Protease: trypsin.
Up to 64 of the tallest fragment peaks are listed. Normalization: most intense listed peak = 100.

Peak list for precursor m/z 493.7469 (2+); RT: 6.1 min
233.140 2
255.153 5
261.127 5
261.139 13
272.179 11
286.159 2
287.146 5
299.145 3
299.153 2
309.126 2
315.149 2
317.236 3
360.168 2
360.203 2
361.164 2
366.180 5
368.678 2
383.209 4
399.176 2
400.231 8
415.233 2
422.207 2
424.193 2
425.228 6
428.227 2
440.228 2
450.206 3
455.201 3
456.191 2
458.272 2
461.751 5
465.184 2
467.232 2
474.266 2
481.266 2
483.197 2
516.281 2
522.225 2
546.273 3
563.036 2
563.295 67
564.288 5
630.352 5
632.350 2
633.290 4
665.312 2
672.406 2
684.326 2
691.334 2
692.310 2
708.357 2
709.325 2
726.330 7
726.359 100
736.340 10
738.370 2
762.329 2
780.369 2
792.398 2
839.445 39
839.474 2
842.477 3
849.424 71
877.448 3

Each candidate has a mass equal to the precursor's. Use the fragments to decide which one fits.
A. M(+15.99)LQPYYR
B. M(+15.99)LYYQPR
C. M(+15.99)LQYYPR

Option B: M(+15.99)LYYQPR. Matched b and y ions per candidate: 3 for A, 6 for B and 3 for C.

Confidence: strong, 95%
Fragment ions: {"y5": 726.359, "y4": 563.295, "y6": 839.445, "y3": 400.231, "b2": 261.127, "y3-NH3": 383.209, "y4-NH3": 546.273, "b3": 424.193, "y5-NH3": 709.325}